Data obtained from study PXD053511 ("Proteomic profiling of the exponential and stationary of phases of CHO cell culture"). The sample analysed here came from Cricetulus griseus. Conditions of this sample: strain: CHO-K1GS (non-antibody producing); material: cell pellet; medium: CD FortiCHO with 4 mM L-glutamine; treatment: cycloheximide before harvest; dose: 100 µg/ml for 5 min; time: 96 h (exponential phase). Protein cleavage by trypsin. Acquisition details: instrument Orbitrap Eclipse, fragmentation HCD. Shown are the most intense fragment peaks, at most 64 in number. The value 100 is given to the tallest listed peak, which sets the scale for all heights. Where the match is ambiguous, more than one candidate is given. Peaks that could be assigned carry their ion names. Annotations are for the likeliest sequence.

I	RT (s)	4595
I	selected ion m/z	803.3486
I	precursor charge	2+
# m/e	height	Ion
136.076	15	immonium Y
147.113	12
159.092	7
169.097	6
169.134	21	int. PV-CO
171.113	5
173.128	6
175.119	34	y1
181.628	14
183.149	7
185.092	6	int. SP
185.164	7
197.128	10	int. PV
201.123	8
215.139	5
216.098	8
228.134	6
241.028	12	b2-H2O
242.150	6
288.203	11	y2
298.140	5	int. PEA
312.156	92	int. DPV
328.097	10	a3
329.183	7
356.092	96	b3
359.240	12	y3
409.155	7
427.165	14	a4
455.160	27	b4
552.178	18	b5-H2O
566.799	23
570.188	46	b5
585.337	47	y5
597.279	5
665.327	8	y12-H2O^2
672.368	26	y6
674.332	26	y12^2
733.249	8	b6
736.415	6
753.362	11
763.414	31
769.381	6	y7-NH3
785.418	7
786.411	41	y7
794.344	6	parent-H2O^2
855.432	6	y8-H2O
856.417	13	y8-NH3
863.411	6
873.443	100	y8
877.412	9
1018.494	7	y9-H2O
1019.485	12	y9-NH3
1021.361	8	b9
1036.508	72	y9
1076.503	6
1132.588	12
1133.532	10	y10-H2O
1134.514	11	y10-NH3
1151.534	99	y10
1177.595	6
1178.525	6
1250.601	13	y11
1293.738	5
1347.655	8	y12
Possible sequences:
#1 C[Pyro-carbamidomethyl]DPVDYSNSPEALR: 75%
Precursor neutral mass: 1604.683 Da